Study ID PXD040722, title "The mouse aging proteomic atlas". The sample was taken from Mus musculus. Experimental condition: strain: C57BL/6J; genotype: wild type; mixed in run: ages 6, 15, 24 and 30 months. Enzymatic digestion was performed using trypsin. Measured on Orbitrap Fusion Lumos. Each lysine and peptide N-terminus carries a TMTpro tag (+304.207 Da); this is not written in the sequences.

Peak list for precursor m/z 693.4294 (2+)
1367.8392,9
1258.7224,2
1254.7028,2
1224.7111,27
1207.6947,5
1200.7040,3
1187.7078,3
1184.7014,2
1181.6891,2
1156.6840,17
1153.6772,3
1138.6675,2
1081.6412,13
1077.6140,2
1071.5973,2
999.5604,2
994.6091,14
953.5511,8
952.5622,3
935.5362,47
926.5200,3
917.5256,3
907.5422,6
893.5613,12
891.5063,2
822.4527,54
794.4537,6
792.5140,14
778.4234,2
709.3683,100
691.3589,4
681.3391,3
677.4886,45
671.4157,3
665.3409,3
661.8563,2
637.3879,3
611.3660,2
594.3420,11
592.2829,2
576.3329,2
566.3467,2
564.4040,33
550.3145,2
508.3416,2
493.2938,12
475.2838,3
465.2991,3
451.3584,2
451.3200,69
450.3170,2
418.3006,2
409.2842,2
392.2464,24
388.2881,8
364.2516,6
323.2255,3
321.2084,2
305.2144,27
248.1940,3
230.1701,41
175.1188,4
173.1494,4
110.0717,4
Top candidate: STTDLLK (near certain)
Molecular formula: C49[13C]14H110N10[15N]4O19
Error: +1.4 ppm
Intensity explained: 70%
Cleavages seen: 6 of 6
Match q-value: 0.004
Organism: Mus musculus
Measured neutral mass: 1384.844 Da
Specificity: one end was not made by the enzyme
Order taken from the database: none
Interpreted peaks: 305.2144 -> tag ion; 364.2516 -> a1; 392.2464 -> b1; 451.3200 -> y1; 465.2991 -> a2; 475.2838 -> b2-H2O; 493.2938 -> b2; 564.4040 -> y2; 566.3467 -> a3; 576.3329 -> b3-H2O; 594.3420 -> b3; 677.4886 -> y3; 691.3589 -> b4-H2O; 709.3683 -> b4; 792.5140 -> y4; 794.4537 -> a5; 822.4527 -> b5; 893.5613 -> y5; 907.5422 -> a6; 917.5256 -> b6-H2O; 935.5362 -> b6; 994.6091 -> y6